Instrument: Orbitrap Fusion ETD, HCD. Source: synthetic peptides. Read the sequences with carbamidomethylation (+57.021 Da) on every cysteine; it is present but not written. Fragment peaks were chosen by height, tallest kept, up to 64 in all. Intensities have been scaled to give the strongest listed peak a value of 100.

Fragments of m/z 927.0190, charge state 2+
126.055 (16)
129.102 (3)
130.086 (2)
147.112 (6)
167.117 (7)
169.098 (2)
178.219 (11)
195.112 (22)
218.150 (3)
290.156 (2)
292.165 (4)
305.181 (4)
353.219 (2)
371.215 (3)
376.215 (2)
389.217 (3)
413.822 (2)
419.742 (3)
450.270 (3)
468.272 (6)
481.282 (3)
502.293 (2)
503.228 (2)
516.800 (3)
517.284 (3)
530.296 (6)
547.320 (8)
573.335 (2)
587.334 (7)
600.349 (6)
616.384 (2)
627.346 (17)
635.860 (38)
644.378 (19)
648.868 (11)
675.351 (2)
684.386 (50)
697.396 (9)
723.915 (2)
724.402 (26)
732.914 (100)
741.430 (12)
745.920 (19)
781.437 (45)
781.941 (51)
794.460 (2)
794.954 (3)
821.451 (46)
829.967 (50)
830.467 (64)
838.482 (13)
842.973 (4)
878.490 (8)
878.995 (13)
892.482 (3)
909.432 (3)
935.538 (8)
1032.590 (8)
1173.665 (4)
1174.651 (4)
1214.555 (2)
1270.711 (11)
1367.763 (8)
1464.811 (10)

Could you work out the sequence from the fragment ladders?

The precursor, m/z 927.0190 with charge state 2+, has neutral mass 1852.023 Da.

y-ion ladder, read starting at the C-terminus, from H2O plus a proton (19.018):
y1 147.112: +128.094 = K
y2 218.150: +71.038 = A
y3 305.181: +87.031 = S
y4 376.215: +71.034 = A
y6 530.296: +154.081 = a gap, perhaps G + P
y7 627.346: +97.050 = P
y8 724.402: +97.056 = P
y9 821.451: +97.049 = P
y10 892.482: +71.031 = A
y ion 1173.665: +281.183 = an unresolved gap
y ion 1270.711: +97.046 = P
y ion 1367.763: +97.052 = P
y ion 1464.811: +97.048 = P
Subtracting the last y ion from MH+: 388.22 = an unresolved gap

b ladder (N-terminus first), start = proton (1.007):
b2 195.112: +194.105 = tentatively P + P
b3 292.165: +97.053 = P
b4 389.217: +97.052 = P
b ion 1032.590: +643.373 = an unresolved gap

So far the sequence reads {194.105}PPPPP{281.183}APPP{154.081}ASAK, with masses in place of the unread parts.

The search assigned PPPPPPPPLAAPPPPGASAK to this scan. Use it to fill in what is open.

- PP: calculated 194.106, observed 194.105
- PLA: calculated 281.174, observed 281.183
- PG: calculated 154.074, observed 154.081
Whole peptide: calculated 1852.025 Da, measured 1852.023.

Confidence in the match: 0.99
Assigned peaks: 129.102 is y1-H2O | 130.086 is y1-NH3 | 147.112 is y1 | 167.117 is a2 | 169.098 is internal-AP | 195.112 is b2 | 218.150 is y2 | 292.165 is b3 | 305.181 is y3 | 353.219 is internal-PLAA | 376.215 is y4 | 389.217 is b4 | 450.270 is internal-PPLAA | 530.296 is y6 | 547.320 is internal-PPPLAA | 573.335 is internal-PPPPLA | 587.334 is y13++ | 627.346 is y7 | 635.860 is y14++ | 684.386 is y15++ | 723.915 is y16-H2O++ | 724.402 is y8 | 732.914 is y16++ | 781.437 is y17++ | 781.941 is y17++ isotope | 821.451 is y9 | 829.967 is y18++ | 830.467 is y18++ isotope | 878.490 is y19++ | 878.995 is y19++ isotope | 892.482 is y10 | 1032.590 is b11 | 1173.665 is y13 | 1174.651 is y13 isotope | 1270.711 is y14 | 1367.763 is y15 | 1464.811 is y16